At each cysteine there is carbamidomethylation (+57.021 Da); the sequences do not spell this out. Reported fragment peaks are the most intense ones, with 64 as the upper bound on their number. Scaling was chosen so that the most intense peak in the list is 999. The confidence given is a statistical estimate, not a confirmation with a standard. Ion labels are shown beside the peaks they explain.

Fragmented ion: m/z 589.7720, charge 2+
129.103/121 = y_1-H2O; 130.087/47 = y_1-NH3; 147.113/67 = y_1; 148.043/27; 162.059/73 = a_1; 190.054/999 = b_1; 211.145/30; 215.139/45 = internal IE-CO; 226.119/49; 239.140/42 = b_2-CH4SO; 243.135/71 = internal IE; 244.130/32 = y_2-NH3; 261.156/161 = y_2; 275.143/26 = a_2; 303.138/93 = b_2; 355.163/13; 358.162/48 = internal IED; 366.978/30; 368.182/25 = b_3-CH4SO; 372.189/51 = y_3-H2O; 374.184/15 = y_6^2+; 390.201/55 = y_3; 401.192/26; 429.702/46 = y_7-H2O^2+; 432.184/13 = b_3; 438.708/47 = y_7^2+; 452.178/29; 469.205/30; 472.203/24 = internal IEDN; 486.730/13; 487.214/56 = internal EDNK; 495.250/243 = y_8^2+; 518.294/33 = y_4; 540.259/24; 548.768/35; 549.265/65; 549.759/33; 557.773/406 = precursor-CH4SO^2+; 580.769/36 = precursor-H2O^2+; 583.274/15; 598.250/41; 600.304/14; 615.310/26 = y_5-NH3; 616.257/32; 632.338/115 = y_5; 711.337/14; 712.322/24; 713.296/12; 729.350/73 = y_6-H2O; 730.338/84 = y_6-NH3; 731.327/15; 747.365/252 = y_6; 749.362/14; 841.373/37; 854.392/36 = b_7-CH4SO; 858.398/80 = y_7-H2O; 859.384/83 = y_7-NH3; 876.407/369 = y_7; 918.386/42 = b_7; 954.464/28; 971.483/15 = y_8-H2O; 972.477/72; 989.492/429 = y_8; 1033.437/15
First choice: (+42.01)-M(+15.99)IEDNKENK, probability 0.99
Modified residues: acetylation on the N-terminus and oxidation on M1; Monoisotopic mass: 1177.5285 Da; Error: +0.8 ppm; Matched intensity: 86%; Bond coverage: 8 of 8; Protein match: Tryptophan 5-hydroxylase 1 (TPH1, P17752); Location: 1-9; Taxon: Homo sapiens; Order not fixed by the main ion series: none

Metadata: Biological source: Homo sapiens. The proteins were cleaved with trypsin. Peptide fragmentation: HCD.